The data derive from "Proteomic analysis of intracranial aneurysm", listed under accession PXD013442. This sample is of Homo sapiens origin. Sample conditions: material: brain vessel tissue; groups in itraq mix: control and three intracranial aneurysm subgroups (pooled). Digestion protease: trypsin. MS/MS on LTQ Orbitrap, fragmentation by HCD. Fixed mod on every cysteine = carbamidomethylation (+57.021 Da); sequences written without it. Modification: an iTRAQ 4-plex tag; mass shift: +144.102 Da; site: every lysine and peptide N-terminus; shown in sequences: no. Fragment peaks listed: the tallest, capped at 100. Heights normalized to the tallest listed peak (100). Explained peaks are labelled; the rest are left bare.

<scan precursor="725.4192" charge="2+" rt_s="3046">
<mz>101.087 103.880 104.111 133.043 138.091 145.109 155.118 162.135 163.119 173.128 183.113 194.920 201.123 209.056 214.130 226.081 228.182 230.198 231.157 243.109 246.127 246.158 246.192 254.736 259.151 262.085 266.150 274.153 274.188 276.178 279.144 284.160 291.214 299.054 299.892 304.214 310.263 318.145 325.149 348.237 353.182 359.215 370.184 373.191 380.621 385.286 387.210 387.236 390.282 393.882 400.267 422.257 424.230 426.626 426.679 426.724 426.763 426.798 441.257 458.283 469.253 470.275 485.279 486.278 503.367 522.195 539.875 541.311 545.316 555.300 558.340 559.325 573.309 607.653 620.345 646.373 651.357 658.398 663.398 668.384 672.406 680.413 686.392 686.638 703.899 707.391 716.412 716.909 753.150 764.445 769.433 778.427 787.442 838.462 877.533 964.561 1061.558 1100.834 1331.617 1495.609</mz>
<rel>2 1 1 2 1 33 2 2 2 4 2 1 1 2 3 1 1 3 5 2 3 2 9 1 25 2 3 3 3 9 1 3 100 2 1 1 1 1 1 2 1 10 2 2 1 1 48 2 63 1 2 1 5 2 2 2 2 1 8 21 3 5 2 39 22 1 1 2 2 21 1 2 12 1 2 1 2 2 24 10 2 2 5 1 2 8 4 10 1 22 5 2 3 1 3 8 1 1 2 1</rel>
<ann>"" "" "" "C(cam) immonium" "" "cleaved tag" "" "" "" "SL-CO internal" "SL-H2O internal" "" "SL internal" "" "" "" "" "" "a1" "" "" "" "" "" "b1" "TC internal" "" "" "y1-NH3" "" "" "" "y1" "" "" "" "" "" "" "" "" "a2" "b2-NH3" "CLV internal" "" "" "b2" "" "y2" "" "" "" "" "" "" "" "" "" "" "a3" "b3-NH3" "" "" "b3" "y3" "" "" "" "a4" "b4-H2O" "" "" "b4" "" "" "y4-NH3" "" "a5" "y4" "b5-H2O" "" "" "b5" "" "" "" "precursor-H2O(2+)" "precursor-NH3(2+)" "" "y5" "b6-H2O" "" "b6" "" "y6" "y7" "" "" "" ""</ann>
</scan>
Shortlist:
* NQVSLTCLVK (0.99)
Matched intensity: 78%
Bond coverage: 9 of 9
Measured neutral mass: 1448.824 Da
Order not fixed by the main ion series: none